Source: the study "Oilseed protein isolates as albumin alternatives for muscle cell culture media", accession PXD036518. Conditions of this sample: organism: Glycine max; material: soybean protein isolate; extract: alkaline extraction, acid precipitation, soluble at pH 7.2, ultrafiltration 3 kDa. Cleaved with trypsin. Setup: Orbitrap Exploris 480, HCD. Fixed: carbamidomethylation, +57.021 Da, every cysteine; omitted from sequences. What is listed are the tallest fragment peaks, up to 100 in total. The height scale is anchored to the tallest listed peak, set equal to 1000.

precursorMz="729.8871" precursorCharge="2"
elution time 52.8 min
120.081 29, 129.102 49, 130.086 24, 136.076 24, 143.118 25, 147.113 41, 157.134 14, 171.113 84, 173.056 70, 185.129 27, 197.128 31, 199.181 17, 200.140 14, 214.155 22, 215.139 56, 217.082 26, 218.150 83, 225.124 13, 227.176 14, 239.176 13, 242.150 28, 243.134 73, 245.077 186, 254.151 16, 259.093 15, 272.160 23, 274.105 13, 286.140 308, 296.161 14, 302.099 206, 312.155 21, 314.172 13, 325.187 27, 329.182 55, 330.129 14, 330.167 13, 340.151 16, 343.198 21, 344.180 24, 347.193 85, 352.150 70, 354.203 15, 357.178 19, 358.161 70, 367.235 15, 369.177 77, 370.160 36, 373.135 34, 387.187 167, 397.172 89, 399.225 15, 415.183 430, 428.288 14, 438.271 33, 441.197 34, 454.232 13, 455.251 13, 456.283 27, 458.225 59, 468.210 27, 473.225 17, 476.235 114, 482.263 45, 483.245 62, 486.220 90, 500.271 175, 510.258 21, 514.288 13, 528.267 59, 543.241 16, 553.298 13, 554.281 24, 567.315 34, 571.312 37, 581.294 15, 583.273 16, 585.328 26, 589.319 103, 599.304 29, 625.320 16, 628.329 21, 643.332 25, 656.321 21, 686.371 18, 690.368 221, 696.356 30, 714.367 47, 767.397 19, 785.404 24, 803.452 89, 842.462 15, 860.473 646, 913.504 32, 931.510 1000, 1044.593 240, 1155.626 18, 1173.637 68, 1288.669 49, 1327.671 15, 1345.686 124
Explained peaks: 147.11 (y1 +K), 218.15 (y2 +A), 347.19 (y3 +E), 476.24 (y4 +E), 589.32 (y5 +L), 690.37 (y6 +T), 803.45 (y7 +L), 860.47 (y8 +G), 931.51 (y9 +A), 1044.59 (y10 +I), 1173.64 (y11 +E), 1288.67 (y12 +D), 1345.69 (y13 +G), 171.11 (b2 +LG), 286.14 (b3 +D), 415.18 (b4 +E), 528.27 (b5 +I), 599.30 (b6 +A), 656.32 (b7 +G), 129.10 (y1-H2O), 130.09 (y1-NH3), 200.14 (y2-H2O), 329.18 (y3-H2O), 330.17 (y3-NH3), 458.23 (y4-H2O), 571.31 (y5-H2O), 842.46 (y8-H2O), 913.50 (y9-H2O), 514.29 (y10-NH3++), 1155.63 (y11-H2O), 1327.67 (y13-H2O), 397.17 (b4-H2O), 510.26 (b5-H2O), 581.29 (b6-H2O), 143.12 (a2), 387.19 (a4), 500.27 (a5), 628.33 (a7), 157.13 (internal IA-CO), 173.06 (internal GD), 185.13 (internal IA), 197.13 (internal LT-H2O), 215.14 (internal LT), 217.08 (internal DE-CO), 225.12 (internal EI-H2O), 242.15 (internal IAG), 243.13 (internal EI), 245.08 (internal DE), 254.15 (internal GLT-H2O), 259.09 (internal EE), 272.16 (internal GLT), 296.16 (internal EIA-H2O), 302.10 (internal GDE), 314.17 (internal EIA), 330.13 (internal EEA), 340.15 (internal DEI-H2O), 343.20 (internal AGLT), 344.18 (internal TLE), 358.16 (internal DEI), 473.23 (internal TLEE)
Hits:
  LGDEIAGLTLEEAK, probability 99%
Modified residues: none
Elemental formula: C63H107N15O24
Monoisotopic mass: 1457.7613 Da
Error: -1.2 ppm
Explained intensity: 83%
Bond coverage: 13 of 13
Precursor neutral mass: 1457.760 Da
Stretches of unproven order: none